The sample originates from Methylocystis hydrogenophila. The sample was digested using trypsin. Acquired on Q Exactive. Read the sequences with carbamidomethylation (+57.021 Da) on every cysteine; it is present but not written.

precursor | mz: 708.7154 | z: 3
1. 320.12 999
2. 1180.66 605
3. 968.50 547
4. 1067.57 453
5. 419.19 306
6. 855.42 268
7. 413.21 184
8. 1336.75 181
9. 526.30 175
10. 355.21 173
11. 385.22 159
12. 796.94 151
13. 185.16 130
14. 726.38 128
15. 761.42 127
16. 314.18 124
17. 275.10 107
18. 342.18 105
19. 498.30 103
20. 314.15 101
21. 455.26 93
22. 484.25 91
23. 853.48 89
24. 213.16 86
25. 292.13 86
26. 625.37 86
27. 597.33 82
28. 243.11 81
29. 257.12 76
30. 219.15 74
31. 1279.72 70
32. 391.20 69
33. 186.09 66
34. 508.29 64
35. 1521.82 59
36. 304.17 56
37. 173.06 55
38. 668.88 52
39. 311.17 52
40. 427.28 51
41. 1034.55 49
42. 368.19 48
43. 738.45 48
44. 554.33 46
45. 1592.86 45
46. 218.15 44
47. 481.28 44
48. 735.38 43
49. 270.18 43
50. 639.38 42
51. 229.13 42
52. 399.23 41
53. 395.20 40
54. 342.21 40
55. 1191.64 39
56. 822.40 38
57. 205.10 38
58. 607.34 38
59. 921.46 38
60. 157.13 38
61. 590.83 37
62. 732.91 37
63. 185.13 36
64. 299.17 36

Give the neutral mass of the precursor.
The neutral mass is 2123.124 Da, from (m/z − 1.00728) × 3.

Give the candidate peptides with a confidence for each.
1) DGFVIAGGAGVLVLEELEHAK - 0.99

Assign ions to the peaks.
IA-CO internal at 157.13, b2 at 173.06, IA internal at 185.13, VI-CO internal at 185.16, AGG internal at 186.09, GF internal at 205.10, VI internal at 213.16, y2 at 218.15, GGAG internal at 243.11, AGGA internal at 257.12, GVL internal at 270.18, a3 at 292.13, y5 2+ at 299.17, GFV internal at 304.17, b3 at 320.12, y3 at 355.21, b4 at 419.19, y4 at 484.25, y10 2+ at 590.83, y5 at 597.33, y12 2+ at 668.88, y6 at 726.38, y14 2+ at 732.91, y15 2+ at 761.42, y16 2+ at 796.94, y17 2+ at 853.48, y7 at 855.42, y8 at 968.50, y9 at 1067.57, y10 at 1180.66, y11 at 1279.72, y12 at 1336.75, y15 at 1521.82, y16 at 1592.86

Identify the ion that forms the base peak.
What appears at m/z 320.12 is b3, namely the first 3 residues (DGF), charge 1+.

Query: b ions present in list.
b2, b3 and b4.

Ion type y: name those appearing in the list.
y2, y3, y4, y5, y6, y7, y8, y9, y10, y11, y12, y14, y15, y16 and y17.